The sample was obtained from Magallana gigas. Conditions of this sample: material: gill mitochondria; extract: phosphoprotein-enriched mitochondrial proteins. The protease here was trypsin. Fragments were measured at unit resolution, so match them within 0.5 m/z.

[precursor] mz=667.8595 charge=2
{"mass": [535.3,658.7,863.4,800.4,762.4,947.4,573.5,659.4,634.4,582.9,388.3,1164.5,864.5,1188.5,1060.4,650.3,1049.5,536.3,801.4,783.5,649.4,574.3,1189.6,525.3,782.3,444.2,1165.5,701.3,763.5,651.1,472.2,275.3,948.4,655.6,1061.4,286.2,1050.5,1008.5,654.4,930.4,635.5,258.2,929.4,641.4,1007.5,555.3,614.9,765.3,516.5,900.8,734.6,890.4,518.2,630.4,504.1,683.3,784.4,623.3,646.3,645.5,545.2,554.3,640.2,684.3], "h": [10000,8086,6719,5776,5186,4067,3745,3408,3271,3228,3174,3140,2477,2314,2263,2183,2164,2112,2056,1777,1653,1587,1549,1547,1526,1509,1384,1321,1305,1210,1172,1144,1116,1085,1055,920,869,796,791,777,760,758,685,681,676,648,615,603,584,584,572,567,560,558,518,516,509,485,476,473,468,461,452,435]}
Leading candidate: GIDWTQVFLQK
Reliability: almost certain, 99%
Next best: nothing close
Mods: none
Calculated monoisotopic mass: 1333.7030 Da
Share of listed intensity explained: 75%
Cleavages seen: 9 of 10
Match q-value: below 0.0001
Observed mass: 1333.704 Da
Peaks accounted for:
ion	m/z
y2	275.3
y3	388.3
y4	535.3
y5	634.4
y6	762.4
y7	863.4
y8	1049.5
y8 2+	525.3
y9	1164.5
y9 2+	582.9
b3	286.2
b4	472.2
b6	701.3
b7	800.4
b8	947.4
b9	1060.4
b10	1188.5
y4-NH3	518.2
b5-H2O	555.3
b6-H2O	683.3
b7-H2O	782.3
b8-H2O	929.4
b8-NH3	930.4
a4	444.2
a5	545.2
parent-H2O 2+	658.7
y4 isotope	536.3
y5 isotope	635.5
y6 isotope	763.5
b7 isotope	801.4
y7 isotope	864.5
b8 isotope	948.4
y8 isotope	1050.5
b9 isotope	1061.4
y9 isotope	1165.5
b10 isotope	1189.6